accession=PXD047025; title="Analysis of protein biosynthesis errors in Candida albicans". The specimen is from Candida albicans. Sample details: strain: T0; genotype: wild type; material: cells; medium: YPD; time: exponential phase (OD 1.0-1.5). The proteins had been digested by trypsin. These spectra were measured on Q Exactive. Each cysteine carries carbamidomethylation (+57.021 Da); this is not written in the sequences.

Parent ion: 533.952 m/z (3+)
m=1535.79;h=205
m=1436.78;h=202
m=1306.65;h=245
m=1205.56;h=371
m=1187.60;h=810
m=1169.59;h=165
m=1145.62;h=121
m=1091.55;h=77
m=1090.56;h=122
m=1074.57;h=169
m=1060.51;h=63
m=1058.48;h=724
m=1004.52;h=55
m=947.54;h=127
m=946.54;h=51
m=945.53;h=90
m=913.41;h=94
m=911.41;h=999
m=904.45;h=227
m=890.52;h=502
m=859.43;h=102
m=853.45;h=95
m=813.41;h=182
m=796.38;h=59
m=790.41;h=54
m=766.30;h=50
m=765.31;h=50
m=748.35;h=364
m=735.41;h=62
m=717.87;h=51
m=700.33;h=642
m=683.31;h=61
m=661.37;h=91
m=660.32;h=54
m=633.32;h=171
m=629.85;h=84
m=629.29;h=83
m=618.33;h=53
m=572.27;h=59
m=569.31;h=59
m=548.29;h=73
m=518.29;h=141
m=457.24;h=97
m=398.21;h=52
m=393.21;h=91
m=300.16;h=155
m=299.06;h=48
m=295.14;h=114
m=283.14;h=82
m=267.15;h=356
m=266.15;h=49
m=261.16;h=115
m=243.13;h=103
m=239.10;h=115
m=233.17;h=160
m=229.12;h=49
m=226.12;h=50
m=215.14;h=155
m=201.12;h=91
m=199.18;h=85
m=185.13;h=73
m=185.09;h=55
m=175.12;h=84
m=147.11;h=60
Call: IEGIPSVNELYHTK (0.99)
Matched intensity: 20%; Bond coverage: 9 of 13; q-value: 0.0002; Neutral mass: 1598.834 Da; Order taken from the database: I1-E2, S6-V7, Y11-T13
Peak identities: 147.11 (y1); 215.14 (a2); 243.13 (b2); 300.16 (b3); 548.29 (y4); 661.37 (y5); 790.41 (y6); 904.45 (y7); 1090.56 (y9); 1169.59 (y10-H2O); 1187.60 (y10)
Looks chimeric with: AGKAEQDLLFFYDDNKEK, 4+, precursor 533.51. Ions: 457.24 (b5); 518.29 (y4); 633.32 (y5); 700.33 (b7); 748.35 (y6); 813.41 (b8); 911.41 (y7); 1058.48 (y8); 1205.56 (y9)